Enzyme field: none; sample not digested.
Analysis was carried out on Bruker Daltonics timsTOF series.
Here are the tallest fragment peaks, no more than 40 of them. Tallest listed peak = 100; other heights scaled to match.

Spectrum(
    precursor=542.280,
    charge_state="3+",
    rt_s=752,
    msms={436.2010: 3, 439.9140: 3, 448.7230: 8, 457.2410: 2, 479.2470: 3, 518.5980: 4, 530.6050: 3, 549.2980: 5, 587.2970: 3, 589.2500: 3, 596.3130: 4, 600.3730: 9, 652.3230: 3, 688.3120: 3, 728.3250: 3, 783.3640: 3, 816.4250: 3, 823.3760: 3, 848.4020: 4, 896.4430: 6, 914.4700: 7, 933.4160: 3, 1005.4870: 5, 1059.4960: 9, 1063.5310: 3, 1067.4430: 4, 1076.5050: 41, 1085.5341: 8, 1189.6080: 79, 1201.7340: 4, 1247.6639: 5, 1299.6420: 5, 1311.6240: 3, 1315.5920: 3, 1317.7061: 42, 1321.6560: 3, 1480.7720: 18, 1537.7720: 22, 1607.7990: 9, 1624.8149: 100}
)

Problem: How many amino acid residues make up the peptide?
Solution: The peptide is 14 residues long.

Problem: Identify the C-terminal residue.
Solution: Alanine (A).

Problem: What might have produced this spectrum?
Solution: SGYKIYPGHGRRYA
How sure: 99%

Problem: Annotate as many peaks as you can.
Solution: y7 (816.4250), y8^2 (457.2410), y9 (1076.5050), y10 (1189.6080), y11 (1317.7061), y12 (1480.7720), y13 (1537.7720), b4 (436.2010), b5 (549.2980), y8-NH3 (896.4430), y8-NH3^2 (448.7230), y9-NH3 (1059.4960), b8-H2O (848.4020), parent (1624.8149)

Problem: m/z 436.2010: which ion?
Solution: The peak at m/z 436.2010 is b4: the first 4 residues (SGYK), charge 1+.

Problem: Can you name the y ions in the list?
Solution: y7, y8, y9, y10, y11, y12 and y13.

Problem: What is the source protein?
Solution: Large ribosomal subunit protein eL24 (RPL24, P83731), residues 9 to 22.

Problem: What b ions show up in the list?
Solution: b4 and b5.